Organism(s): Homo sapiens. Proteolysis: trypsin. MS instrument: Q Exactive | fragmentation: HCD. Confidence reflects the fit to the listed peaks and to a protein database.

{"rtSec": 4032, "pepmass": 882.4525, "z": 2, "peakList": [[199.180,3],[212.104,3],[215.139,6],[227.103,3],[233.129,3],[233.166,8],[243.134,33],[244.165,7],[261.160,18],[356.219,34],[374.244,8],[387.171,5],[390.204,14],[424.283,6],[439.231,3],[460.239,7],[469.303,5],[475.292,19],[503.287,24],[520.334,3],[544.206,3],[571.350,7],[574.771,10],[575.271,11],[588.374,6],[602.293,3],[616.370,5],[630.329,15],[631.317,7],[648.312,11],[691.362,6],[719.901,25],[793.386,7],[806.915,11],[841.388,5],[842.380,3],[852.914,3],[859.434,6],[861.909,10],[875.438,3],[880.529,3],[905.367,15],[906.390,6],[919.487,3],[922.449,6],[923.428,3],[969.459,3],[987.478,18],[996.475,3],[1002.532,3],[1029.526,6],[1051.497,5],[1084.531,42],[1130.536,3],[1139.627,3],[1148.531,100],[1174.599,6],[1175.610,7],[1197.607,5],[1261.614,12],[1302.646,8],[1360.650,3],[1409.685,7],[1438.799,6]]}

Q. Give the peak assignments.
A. 244.165 [y2 +PK], 630.329 [y6], 793.386 [y7 +Y], 922.449 [y8 +E], 1148.531 [y10 +PE], 574.771 [y10 2+], 1261.614 [y11 +L], 631.317 [y11 2+], 243.134 [b2 +LE], 356.219 [b3 +L], 503.287 [b4 +F], 616.370 [b5 +L], 987.478 [y9-CH4SO], 1084.531 [y10-CH4SO], 1130.536 [y10-H2O], 1360.650 [b11-H2O], 215.139 [a2], 475.292 [a4], 588.374 [a5], 227.103 [internal PE], 233.166 [internal LF-CO], 261.160 [internal LF], 374.244 [internal LFL], 387.171 [internal PM[+15.9949]AA], 390.204 [internal ELF], 575.271 [y10 2+ iso1]

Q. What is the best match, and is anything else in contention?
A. LELFLPEEYPM[+15.9949]AAPK - 99%